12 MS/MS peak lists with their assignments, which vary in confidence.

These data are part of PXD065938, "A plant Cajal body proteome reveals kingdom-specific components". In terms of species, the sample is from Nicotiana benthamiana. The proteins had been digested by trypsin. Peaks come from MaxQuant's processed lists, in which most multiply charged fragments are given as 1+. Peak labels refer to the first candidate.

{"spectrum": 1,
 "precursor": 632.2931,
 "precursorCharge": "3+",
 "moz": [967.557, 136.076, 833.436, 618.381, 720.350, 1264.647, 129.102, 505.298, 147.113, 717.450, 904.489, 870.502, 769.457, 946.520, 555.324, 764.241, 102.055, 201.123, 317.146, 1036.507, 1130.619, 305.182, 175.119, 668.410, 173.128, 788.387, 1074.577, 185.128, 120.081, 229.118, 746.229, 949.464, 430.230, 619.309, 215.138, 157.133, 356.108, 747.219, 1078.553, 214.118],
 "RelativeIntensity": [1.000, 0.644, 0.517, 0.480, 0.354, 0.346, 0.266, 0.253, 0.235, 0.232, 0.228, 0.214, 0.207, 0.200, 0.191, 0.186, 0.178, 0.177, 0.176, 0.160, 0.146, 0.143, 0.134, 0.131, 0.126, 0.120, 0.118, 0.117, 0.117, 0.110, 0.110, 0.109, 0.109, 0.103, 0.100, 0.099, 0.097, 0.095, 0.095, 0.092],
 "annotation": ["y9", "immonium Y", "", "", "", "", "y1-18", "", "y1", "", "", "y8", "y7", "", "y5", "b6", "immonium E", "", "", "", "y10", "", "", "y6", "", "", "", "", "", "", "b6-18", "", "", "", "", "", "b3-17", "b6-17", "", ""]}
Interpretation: QDEEDM[Oxidation]YPTTLGHTIK via the M+1 peak
Probability correct: 90%
Bond coverage: 7 of 15
Measured neutral mass: 1893.857 Da (M+1 peak)

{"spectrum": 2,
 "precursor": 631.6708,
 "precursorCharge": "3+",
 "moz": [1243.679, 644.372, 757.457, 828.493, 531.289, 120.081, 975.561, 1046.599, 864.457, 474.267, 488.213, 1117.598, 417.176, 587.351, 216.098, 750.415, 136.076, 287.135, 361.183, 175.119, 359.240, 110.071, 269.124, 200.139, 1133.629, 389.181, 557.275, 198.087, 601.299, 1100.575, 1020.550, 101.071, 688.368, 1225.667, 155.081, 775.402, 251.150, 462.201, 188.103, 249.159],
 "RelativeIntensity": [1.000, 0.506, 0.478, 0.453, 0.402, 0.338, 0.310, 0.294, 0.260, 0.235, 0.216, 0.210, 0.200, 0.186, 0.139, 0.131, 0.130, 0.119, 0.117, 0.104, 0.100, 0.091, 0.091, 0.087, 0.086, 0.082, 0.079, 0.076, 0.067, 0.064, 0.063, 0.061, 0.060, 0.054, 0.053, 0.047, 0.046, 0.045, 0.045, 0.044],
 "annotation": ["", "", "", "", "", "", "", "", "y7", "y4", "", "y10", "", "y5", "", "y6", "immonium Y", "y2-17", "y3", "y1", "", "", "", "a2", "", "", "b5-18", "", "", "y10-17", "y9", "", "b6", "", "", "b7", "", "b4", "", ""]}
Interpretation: NIM[Oxidation]SILSPGVNYLIGER via the M+1 peak
Probability correct: 99%
Bond coverage: 10 of 16
Measured neutral mass: 1891.991 Da (M+1 peak)

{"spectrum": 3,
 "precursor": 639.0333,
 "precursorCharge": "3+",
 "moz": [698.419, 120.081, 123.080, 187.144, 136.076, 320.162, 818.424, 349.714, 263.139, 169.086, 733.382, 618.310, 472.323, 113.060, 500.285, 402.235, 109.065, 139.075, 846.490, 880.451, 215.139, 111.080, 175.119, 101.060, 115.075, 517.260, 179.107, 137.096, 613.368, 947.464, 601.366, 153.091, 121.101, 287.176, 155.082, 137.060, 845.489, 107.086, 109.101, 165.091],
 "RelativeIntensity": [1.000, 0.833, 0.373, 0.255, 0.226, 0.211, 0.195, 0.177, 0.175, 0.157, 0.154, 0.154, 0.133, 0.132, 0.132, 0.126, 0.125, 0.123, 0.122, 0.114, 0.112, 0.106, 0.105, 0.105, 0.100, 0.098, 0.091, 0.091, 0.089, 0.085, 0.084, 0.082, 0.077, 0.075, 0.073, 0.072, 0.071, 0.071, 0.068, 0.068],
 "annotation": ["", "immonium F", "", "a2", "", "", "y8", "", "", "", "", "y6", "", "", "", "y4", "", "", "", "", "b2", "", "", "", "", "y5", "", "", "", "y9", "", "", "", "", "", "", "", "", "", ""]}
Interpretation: TLAFVLPILESLTN[Deamidated]GPTK
Probability correct: 80%
Runners-up: other (confidence 20%)
Measured neutral mass: 1914.078 Da

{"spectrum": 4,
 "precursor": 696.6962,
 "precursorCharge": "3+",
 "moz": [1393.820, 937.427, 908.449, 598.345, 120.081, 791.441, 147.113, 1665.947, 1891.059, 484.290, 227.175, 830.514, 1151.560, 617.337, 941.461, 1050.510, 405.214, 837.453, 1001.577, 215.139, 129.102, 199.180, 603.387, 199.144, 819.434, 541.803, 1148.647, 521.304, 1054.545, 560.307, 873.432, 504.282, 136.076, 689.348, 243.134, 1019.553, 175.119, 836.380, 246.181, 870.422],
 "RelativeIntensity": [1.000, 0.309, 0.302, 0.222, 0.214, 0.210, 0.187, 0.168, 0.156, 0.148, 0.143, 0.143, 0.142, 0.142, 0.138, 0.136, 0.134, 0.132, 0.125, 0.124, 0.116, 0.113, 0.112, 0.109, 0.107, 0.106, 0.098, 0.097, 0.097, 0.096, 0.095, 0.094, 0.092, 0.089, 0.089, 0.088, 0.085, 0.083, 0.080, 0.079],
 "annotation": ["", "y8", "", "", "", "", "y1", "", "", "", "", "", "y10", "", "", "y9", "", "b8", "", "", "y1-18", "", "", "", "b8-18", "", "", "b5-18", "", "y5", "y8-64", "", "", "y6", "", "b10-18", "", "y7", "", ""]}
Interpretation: QPITVPSNVTLTM[Oxidation]EGQDLK via the M+1 peak
Probability correct: 90%
Bond coverage: 8 of 18
Measured neutral mass: 2087.067 Da (M+1 peak)

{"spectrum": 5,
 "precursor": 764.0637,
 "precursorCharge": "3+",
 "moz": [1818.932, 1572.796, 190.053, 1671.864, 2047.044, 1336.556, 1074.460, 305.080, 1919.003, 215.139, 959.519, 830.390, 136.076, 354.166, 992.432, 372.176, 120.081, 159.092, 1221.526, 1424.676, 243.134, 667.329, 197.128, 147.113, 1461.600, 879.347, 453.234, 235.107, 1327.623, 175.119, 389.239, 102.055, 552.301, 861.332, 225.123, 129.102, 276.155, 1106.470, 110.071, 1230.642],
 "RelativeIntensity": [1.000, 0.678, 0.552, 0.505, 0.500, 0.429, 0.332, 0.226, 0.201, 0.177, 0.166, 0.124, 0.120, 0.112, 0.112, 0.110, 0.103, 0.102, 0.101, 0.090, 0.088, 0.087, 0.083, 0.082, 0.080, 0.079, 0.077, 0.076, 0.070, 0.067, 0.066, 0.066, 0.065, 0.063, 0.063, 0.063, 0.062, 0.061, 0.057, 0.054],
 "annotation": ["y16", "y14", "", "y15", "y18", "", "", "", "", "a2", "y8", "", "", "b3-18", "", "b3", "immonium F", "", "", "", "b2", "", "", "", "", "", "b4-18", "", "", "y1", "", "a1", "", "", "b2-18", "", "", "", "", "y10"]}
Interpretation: ELEVFVGGLDRDAVEEDLKR via the M+1 peak
Probability correct: 90%
Bond coverage: 8 of 19
Measured neutral mass: 2289.169 Da (M+1 peak)

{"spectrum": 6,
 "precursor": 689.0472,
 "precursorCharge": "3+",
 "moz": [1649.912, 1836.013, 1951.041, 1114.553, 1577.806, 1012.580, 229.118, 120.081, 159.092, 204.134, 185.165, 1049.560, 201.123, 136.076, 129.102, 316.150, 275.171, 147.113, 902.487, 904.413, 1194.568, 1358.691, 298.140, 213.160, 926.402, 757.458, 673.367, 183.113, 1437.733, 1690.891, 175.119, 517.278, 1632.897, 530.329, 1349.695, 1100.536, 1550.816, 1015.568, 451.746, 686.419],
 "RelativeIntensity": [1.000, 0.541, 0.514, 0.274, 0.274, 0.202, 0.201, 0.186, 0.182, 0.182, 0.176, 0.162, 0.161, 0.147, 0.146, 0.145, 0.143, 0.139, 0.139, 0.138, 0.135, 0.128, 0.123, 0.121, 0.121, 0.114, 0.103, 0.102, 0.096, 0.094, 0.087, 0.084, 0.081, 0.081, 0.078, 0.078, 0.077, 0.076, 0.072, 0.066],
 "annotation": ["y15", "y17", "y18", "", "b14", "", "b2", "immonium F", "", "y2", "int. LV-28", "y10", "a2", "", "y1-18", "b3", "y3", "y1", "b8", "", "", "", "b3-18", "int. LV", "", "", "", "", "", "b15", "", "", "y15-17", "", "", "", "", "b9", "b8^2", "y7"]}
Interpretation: LDSVPRPHLSFEAQLVAGK via the M+1 peak
Probability correct: 99%
Bond coverage: 12 of 18
Measured neutral mass: 2064.120 Da (M+1 peak)

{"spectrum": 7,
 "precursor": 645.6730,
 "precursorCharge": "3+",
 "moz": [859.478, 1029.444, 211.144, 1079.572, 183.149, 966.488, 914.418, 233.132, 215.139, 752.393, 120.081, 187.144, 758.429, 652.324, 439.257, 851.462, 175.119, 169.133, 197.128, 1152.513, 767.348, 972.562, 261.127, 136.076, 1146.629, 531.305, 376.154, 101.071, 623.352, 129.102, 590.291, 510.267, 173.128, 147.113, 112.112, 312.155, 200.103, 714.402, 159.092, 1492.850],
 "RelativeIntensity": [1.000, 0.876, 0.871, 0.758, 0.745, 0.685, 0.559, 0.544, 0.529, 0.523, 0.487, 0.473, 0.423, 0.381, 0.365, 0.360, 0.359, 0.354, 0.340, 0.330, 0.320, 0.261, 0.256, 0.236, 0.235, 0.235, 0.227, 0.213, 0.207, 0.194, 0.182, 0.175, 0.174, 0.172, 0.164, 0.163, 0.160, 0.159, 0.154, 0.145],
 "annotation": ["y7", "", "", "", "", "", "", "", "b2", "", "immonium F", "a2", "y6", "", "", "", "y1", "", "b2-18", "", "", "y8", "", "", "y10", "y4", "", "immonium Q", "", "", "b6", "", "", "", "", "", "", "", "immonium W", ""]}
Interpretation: ITGGNFAQSSITINGWLR
Probability correct: 90%
Bond coverage: 8 of 17
Source protein: Photosystem I P700 chlorophyll a apoprotein A1 (psaA, Q3C1H8)
Measured neutral mass: 1933.997 Da

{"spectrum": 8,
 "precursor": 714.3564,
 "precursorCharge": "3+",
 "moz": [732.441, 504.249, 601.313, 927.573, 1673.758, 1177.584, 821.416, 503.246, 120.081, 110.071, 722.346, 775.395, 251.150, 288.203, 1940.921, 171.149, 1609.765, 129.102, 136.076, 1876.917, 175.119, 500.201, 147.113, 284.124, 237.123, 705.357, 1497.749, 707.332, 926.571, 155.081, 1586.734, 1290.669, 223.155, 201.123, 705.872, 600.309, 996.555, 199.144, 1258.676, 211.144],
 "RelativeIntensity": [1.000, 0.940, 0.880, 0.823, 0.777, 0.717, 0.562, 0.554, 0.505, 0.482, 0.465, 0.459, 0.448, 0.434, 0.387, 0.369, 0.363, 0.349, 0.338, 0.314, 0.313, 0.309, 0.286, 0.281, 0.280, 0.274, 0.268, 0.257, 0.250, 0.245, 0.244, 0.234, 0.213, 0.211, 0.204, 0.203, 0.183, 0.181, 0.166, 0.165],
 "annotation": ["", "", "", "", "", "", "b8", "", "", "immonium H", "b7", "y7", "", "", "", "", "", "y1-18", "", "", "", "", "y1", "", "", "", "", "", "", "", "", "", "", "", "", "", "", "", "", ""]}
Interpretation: VDHAEVAVLDSDLGNVETQK via the M+2 peak
Probability correct: 60%
Runners-up: other (confidence 40%)
Measured neutral mass: 2140.047 Da (M+2 peak)

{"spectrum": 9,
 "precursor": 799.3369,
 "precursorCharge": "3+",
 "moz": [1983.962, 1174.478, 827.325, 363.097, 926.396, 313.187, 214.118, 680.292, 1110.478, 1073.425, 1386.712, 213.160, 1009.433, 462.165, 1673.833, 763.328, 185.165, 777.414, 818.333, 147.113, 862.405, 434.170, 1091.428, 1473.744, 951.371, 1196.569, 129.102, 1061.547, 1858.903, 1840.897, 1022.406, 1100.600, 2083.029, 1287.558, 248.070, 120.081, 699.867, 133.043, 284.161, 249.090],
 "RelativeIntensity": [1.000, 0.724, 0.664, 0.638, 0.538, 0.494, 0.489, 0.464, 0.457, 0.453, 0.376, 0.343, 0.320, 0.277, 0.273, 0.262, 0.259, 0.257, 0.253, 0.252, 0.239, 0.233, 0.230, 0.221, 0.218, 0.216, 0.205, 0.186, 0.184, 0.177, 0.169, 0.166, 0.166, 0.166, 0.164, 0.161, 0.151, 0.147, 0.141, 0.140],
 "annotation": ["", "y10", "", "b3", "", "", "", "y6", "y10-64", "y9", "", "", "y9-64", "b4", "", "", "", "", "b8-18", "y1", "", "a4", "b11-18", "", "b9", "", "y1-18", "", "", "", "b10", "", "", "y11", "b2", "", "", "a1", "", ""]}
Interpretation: C[Carbamidomethyl]SDVSSTVDASLTMVM[Dioxidation]GDDM[Oxidation]VK
Probability correct: 30%
Runners-up: C[Carbamidomethyl]SDVSSTVDASLTM[Dioxidation]VMGDDM[Oxidation]VK (confidence 10%); other (confidence 60%)
Measured neutral mass: 2394.989 Da

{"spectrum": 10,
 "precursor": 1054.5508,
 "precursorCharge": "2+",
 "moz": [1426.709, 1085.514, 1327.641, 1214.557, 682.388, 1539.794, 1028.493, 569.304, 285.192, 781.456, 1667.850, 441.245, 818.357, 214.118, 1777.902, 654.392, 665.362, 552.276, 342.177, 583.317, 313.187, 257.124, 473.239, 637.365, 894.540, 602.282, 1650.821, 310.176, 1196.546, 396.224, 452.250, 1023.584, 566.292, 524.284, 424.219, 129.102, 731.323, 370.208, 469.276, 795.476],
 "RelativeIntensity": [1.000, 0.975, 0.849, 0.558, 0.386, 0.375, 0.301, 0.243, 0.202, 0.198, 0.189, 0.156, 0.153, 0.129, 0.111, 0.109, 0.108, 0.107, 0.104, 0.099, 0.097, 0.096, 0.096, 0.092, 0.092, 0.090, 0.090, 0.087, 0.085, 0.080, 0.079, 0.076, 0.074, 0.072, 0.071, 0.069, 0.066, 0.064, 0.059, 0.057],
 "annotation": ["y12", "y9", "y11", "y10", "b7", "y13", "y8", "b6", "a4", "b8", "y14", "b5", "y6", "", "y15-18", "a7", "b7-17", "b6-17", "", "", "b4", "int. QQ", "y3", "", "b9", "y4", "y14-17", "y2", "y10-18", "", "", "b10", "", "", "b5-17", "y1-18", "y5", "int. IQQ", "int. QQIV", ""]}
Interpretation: GAAIQQIVLEGPLSEEYYK
Probability correct: 99%
Bond coverage: 13 of 18
Measured neutral mass: 2107.087 Da

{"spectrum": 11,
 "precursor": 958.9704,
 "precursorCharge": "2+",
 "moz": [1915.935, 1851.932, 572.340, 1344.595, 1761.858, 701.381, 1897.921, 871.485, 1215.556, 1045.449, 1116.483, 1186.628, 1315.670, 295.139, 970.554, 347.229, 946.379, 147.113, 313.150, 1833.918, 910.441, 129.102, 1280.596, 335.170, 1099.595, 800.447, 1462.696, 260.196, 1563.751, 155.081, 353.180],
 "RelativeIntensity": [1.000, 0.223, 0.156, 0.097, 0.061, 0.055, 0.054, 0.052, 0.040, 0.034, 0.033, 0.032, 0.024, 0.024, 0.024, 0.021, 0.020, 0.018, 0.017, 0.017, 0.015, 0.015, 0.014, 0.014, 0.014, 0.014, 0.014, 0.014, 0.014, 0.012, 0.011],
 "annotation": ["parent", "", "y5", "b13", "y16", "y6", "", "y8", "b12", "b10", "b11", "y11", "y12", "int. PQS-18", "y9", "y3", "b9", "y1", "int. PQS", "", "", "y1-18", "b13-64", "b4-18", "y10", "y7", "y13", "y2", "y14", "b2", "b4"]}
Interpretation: PGPTTM[Oxidation]ESEVAVEPQSIK via the M+1 peak
Probability correct: 99%
Bond coverage: 14 of 17
Measured neutral mass: 1915.926 Da (M+1 peak)

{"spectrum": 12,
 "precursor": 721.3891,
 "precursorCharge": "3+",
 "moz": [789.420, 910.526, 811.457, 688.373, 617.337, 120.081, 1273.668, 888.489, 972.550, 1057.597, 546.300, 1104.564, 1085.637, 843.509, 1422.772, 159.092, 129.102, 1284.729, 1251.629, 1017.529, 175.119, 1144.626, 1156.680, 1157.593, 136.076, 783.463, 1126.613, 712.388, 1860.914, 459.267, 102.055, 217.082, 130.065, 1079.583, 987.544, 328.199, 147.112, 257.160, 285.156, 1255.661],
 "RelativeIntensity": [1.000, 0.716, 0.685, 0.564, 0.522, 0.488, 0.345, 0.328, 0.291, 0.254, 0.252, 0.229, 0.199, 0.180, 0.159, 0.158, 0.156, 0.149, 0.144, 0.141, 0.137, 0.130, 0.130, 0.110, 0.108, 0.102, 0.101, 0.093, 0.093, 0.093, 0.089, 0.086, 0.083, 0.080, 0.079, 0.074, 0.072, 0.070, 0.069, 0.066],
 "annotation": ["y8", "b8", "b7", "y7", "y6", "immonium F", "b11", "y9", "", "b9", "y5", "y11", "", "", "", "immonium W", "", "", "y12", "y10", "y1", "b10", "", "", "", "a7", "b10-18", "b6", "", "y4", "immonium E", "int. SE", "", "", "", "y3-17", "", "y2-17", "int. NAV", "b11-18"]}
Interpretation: LRGQAWVVFSEVTAASNAVR via the M+1 peak
Probability correct: 99%
Bond coverage: 12 of 19
Measured neutral mass: 2161.145 Da (M+1 peak)